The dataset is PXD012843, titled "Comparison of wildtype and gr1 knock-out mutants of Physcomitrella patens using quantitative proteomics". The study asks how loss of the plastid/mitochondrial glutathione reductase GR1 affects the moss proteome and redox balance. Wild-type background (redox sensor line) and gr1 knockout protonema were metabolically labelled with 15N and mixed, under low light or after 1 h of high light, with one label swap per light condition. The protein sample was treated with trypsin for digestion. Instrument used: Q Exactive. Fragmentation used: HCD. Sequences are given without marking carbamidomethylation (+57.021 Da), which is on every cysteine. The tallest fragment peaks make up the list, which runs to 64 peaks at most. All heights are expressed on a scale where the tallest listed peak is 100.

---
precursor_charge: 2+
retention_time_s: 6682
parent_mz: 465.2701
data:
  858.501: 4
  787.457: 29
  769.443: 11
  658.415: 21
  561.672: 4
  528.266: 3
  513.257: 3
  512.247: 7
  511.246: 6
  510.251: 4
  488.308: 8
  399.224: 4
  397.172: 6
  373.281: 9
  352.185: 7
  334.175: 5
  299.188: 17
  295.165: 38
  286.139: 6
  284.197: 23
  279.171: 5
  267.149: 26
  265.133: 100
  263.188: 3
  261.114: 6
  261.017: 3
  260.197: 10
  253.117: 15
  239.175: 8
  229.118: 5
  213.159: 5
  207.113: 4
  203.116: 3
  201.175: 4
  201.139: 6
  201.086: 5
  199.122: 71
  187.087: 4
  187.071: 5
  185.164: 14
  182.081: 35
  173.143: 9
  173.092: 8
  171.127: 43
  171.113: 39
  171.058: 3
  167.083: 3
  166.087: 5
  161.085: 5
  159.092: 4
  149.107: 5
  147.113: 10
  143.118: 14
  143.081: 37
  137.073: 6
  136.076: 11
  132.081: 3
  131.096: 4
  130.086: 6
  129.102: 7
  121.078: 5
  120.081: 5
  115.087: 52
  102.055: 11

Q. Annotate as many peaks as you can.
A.
147.113 y1
260.197 y2
373.281 y3
488.308 y4
658.415 y6
787.457 y7
858.501 y8
143.081 b2
129.102 y1-H2O
130.086 y1-NH3
769.443 y7-H2O
115.087 a2
286.139 int(GID)
399.224 int(GIDL)
102.055 imm E

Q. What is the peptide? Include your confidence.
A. AAEGIDLLK (0.99)

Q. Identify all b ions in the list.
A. b2.